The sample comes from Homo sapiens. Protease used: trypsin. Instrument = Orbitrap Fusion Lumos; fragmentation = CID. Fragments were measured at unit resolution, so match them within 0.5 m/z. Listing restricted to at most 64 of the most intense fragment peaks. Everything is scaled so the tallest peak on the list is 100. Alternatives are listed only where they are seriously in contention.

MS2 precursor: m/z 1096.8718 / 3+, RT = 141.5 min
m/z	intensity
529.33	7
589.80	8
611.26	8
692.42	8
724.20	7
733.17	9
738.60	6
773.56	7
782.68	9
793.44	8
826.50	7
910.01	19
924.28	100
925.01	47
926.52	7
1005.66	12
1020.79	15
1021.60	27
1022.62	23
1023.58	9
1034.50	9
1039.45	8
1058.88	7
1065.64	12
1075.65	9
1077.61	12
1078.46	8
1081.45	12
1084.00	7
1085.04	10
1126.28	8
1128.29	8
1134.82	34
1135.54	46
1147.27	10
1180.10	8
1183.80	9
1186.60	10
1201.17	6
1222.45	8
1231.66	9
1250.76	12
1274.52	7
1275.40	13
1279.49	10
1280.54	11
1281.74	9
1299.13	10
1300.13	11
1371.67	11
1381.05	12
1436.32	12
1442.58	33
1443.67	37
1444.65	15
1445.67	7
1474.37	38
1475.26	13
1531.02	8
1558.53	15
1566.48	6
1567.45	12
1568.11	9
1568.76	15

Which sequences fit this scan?
* [TMT6plex]-LWYTLDRAPEAWDYGQGFVNEEMIR (99%)

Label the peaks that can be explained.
{"1222.45": "y10", "1279.49": "y11", "1442.58": "y12", "1134.82": "y19 2+", "1299.13": "y22 2+", "1381.05": "y23 2+", "529.33": "b2", "692.42": "b3", "793.44": "b4", "1021.60": "b6", "924.28": "b13 2+", "1005.66": "b14 2+", "1034.50": "b15 2+", "1231.66": "b8-NH3"}